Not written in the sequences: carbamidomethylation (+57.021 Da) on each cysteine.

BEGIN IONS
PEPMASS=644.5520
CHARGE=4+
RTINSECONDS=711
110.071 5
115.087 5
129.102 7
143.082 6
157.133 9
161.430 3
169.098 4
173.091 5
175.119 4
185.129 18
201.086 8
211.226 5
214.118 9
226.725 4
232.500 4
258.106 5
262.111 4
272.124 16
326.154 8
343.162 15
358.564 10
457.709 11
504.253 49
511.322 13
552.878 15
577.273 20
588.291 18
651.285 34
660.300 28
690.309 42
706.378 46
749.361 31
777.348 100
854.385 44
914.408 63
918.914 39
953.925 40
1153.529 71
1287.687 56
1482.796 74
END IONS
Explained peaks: y1 = 175.119; y6 = 504.253; y9 = 777.348; y10 = 914.408; y10 2+ = 457.709; y13 = 1153.529; y13 2+ = 577.273; y22 2+ = 953.925; b2 = 185.129; a2 = 157.133; internal AA-CO = 115.087; internal AA = 143.082; internal AP = 169.098; internal AE-CO = 173.091; internal AE = 201.086; internal AAA = 214.118; internal AEG = 258.106; internal AAE = 272.124; internal AAAE = 343.162; imm(H) = 110.071
Best hit: LAAAEAAAAEGGSHSGAPAAHSADGGAGSR
P(correct): 90%
Chemical formula: C103H163N37O41
Share of listed intensity explained: 49%
Protein match: 1-phosphatidylinositol-4-phosphate 5-kinase (CHLRE_09g400478v5, A0A2K3DEZ1)
Residues the ladder does not order: L1-A2, A3-A8, A9-A17, P18-A20, S22-D24, G25-S29

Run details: Species: Chlamydomonas reinhardtii. Conditions of this sample: material: cells, membrane-enriched pellet; treatment: control (UV-B blocked); time: 16 h; medium: High Salt Medium. The digest was prepared with trypsin. Analysis was carried out on Q Exactive HF.